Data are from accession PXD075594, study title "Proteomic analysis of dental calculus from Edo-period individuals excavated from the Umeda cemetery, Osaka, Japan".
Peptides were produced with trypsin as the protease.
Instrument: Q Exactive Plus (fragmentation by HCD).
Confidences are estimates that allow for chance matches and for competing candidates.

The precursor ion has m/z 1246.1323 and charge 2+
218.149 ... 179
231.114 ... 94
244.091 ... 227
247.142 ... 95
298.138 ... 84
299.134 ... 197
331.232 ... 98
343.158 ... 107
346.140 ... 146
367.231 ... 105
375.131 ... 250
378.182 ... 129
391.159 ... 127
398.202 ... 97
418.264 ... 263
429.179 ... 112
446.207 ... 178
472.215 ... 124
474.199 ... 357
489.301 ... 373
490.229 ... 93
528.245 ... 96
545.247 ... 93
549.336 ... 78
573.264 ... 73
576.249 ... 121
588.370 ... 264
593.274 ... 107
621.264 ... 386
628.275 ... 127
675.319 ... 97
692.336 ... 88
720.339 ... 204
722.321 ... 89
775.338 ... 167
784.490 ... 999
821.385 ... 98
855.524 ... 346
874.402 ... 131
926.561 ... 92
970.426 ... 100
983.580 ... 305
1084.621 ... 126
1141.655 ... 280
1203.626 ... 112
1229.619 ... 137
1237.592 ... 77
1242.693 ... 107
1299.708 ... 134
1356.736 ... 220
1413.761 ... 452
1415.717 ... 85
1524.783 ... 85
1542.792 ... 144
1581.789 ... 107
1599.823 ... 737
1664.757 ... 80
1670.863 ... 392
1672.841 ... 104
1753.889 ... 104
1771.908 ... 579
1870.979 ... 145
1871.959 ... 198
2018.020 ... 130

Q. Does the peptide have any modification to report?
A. Modifications to report: none.

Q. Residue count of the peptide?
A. Residue count: 28.

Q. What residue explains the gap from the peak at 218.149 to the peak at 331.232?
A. gap=113.083; residue=leucine or isoleucine (L/I); residue mass=113.084

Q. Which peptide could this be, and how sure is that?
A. GADMVFVTAGEGGGTGTGAAPVVASIAK - 0.99

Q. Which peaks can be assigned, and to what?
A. 218.149 is y2 | 331.232 is y3 | 418.264 is y4 | 489.301 is y5 | 588.370 is y6 | 784.490 is y8 | 855.524 is y9 | 926.561 is y10 | 983.580 is y11 | 1084.621 is y12 | 1141.655 is y13 | 1242.693 is y14 | 1299.708 is y15 | 1356.736 is y16 | 1413.761 is y17 | 1542.792 is y18 | 1599.823 is y19 | 1670.863 is y20 | 1771.908 is y21 | 1870.979 is y22 | 2018.020 is y23 | 244.091 is b3 | 375.131 is b4 | 474.199 is b5 | 621.264 is b6 | 720.339 is b7 | 821.385 is b8 | 1524.783 is y18-H2O | 1753.889 is y21-H2O | 874.402 is b9-H2O | 446.207 is a5 | 593.274 is a6 | 692.336 is a7 | 1237.592 is precursor-NH3²⁺ | 231.114 is internal MV | 247.142 is internal VF | 346.140 is internal DMV | 367.231 is internal APVV | 378.182 is internal MVF

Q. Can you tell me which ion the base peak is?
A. m/z 784.490, ion y8, the last 8 residues (PVVASIAK), charge 1+.

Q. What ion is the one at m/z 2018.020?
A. m/z 2018.020 = y23; the last 23 residues (FVTAGEGGGTGTGAAPVVASIAK), charge 1+.